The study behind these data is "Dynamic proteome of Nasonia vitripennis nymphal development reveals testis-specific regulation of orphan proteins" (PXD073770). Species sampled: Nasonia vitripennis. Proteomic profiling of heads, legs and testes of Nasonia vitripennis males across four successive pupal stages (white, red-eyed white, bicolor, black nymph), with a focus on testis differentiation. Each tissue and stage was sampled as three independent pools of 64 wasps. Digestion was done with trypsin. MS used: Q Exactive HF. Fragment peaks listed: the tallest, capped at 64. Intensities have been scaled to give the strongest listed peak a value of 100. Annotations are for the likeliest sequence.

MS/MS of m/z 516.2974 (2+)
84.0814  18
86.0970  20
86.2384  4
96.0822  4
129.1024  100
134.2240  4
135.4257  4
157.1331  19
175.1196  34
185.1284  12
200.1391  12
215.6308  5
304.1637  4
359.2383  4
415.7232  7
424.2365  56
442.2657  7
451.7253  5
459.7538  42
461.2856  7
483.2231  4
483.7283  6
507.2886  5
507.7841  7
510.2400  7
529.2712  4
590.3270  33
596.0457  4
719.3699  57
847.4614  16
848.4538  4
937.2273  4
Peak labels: 175.1196 [y1 +R]; 461.2856 [y4 +ASK]; 590.3270 [y5 +E]; 719.3699 [y6 +E]; 847.4614 [y7 +K]; 424.2365 [y7^2]; 459.7538 [y8^2 +A]; 185.1284 [b2 +LA]; 442.2657 [b4 +KE]; 415.7232 [y7-NH3^2]; 157.1331 [a2]; 507.2886 [parent-H2O^2]; 507.7841 [parent-NH3^2]; 200.1391 [int. AK]; 84.0814 [immonium K-NH3]; 86.0970 [immonium L/I]
Candidates:
1. LAKEEASKR, probability 99%
Molecular formula: C43H78N14O15
Monoisotopic mass: 1030.5771 Da
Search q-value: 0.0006
Observed mass: 1030.580 Da